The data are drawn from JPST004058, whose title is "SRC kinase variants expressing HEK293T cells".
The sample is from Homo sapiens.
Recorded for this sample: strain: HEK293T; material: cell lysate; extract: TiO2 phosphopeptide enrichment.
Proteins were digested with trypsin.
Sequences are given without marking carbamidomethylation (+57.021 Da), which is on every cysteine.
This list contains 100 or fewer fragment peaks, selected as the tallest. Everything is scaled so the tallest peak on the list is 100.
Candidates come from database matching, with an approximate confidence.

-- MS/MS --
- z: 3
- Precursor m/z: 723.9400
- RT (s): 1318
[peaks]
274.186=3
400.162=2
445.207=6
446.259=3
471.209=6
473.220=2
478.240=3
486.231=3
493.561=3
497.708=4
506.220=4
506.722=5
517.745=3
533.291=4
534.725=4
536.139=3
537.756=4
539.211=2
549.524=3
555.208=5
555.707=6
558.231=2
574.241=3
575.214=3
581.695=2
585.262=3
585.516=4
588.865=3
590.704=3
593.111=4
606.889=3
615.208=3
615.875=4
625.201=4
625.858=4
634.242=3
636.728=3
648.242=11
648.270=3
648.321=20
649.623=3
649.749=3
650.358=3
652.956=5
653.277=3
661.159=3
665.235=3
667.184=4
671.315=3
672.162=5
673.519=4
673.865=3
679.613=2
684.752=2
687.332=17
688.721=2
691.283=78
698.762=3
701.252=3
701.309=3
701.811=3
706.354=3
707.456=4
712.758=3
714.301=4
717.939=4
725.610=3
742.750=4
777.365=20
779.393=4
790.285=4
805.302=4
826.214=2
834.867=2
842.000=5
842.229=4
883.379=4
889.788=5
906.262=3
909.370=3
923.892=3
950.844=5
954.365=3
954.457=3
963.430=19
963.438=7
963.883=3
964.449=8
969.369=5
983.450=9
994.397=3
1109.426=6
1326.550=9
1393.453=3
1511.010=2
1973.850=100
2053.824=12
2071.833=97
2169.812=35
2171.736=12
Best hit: KDSNELS[Phospho]DS[Phospho]AGEEDSADLK
Match probability: 0.99
PTMs: phosphorylation on S7 and phosphorylation on S9; Molecular formula: C79H130N22O45P2; Monoisotopic mass: 2168.8036 Da; Mass error: -2.5 ppm; Share of listed intensity explained: 36%; Cleavages seen: 10 of 18; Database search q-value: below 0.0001
Marked peaks:
* 446.259 = y4
* 533.291 = y5 +S
* 648.321 = y6 +D
* 777.365 = y7 +E
* 963.430 = y9 +GE
* 517.745 = y10++ +A
* 445.207 = b4
* 574.241 = b5 +E
* 687.332 = b6 +L
* 969.369 = b8 +S[Phospho]D
* 1393.453 = b12
* 473.220 = y9-H2O++
* 649.749 = y12-H2O++
* 790.285 = y14-NH3++
* 1109.426 = b10-H3PO4
* 555.208 = b10-H3PO4++
* 648.242 = b12-H3PO4++
* 688.721 = b12-NH3++
* 712.758 = b13-H3PO4++
* 889.788 = b16-NH3++
* 691.283 = precursor-H3PO4+++
* 717.939 = precursor-H2O+++
* 2169.812 = precursor
* 555.707 = b10-H3PO4++ 13C